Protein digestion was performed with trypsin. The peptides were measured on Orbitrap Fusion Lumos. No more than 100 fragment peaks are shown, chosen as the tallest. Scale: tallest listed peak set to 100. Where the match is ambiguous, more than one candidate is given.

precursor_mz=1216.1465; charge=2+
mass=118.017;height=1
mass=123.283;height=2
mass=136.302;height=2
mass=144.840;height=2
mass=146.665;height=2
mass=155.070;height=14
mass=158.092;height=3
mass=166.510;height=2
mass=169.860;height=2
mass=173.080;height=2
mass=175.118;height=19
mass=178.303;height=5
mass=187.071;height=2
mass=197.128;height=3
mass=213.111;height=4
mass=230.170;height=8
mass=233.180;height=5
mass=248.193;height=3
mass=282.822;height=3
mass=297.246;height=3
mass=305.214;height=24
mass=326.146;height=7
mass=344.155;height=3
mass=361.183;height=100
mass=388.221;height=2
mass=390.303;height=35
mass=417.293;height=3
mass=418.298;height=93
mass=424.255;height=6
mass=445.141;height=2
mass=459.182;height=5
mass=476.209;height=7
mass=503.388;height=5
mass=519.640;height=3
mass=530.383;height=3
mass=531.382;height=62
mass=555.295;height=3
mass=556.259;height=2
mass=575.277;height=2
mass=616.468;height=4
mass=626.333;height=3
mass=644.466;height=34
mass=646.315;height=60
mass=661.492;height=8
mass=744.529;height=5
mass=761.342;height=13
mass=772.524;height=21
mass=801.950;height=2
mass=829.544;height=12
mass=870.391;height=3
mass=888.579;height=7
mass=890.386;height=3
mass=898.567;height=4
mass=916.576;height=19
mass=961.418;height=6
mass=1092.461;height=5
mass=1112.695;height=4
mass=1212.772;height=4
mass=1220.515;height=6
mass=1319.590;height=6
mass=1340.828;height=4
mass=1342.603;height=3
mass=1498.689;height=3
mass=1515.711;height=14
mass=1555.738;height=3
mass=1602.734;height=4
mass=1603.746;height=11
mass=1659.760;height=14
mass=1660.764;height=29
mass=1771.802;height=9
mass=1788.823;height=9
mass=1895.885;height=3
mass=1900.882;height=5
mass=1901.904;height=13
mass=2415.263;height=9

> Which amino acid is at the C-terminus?
That is arginine (R).

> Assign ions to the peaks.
[(175.118, "y1 +R"), (361.183, "y3 +GE"), (476.209, "y4 +D"), (575.277, "y5 +V"), (646.315, "y6 +A"), (761.342, "y7 +D"), (890.386, "y8 +E"), (961.418, "y9 +A"), (1092.461, "y10 +M"), (1220.515, "y11 +Q"), (1319.590, "y12 +V"), (1515.711, "y14 +PV"), (1602.734, "y15 +S"), (1659.760, "y16 +G"), (418.298, "b1 +[+304.2071]-I"), (531.382, "b2 +I"), (644.466, "b3 +L"), (772.524, "b4 +Q"), (829.544, "b5 +G"), (916.576, "b6 +S"), (1112.695, "b8 +PV"), (158.092, "y1-NH3"), (344.155, "y3-NH3"), (459.182, "y4-NH3"), (1498.689, "y14-NH3"), (898.567, "b6-H2O"), (390.303, "a1"), (503.388, "a2"), (616.468, "a3"), (744.529, "a4"), (888.579, "a6"), (187.071, "int. DA"), (197.128, "int. PV"), (424.255, "int. PVVQ"), (555.295, "int. PVVQM"), (626.333, "int. PVVQMA"), (305.214, "whole tag")]

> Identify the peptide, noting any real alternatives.
[+304.2071]-IILQGSPVVQMAEDAVDGER
Est. probability: 99%
Lower-ranked matches: none

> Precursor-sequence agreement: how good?
A theoretical m/z of 1216.1447 puts the error at +1.5 ppm.